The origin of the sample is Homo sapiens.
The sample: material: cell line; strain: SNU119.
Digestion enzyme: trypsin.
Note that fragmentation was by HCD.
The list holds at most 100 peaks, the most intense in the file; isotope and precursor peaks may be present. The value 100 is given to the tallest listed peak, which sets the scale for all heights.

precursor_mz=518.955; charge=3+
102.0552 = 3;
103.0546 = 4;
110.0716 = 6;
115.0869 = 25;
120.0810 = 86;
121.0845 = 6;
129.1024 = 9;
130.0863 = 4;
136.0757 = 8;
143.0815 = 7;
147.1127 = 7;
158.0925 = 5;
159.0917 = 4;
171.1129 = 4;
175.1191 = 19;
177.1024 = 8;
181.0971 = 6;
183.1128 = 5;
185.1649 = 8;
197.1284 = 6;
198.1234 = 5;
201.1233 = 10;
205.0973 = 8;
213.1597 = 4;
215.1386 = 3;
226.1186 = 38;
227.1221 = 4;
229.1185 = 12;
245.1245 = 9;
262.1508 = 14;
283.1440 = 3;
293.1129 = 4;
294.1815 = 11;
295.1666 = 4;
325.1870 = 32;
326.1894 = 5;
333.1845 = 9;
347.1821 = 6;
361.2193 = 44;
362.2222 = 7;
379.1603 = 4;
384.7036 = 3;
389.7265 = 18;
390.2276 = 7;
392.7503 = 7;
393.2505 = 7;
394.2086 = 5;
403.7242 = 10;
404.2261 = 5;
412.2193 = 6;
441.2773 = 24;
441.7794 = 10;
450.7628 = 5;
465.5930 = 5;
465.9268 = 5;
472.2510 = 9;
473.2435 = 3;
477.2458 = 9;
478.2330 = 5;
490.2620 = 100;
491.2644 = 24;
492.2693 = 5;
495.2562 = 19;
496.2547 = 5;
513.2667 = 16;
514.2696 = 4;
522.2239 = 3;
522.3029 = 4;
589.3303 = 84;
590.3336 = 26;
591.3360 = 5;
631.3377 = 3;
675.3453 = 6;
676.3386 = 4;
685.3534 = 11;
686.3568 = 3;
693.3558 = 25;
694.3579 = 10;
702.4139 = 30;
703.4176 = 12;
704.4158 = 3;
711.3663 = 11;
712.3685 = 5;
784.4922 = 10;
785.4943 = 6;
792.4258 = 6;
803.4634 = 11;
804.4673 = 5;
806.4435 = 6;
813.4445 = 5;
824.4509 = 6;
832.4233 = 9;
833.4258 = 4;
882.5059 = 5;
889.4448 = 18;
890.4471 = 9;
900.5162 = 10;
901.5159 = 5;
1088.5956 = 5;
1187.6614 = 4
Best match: (carb)-VPQVSTPTLVEVSR
Confidence: 99%
Elemental formula: C67H115N19O23
Calculated monoisotopic mass: 1553.8413 Da
Matched intensity: 48%
Bonds covered: 11 of 13
Observed mass: 1553.843 Da
Peak assignments: 102.0552: imm(E); 115.0869: a(1); 143.0815: b(1); 158.0925: y(1)-NH3; 175.1191: y(1); 245.1245: y(2)-NH3; 262.1508: y(2); 295.1666: y(5)^2; 325.1870: int. PQV; 326.1894: int. PQV iso1; 361.2193: y(3); 362.2222: y(3) iso1; 412.2193: int. PQVS; 450.7628: y(8)^2; 472.2510: y(4)-H2O; 490.2620: y(4); 491.2644: y(4) iso1; 492.2693: y(4) iso2; 513.2667: int. PQVST; 514.2696: int. PQVST iso1; 589.3303: y(5); 590.3336: y(5) iso1; 591.3360: y(5) iso2; 702.4139: y(6); 703.4176: y(6) iso1; 704.4158: y(6) iso2; 803.4634: y(7); 804.4673: y(7) iso1; 882.5059: y(8)-H2O; 900.5162: y(8); 901.5159: y(8) iso1; 1088.5956: y(10); 1187.6614: y(11)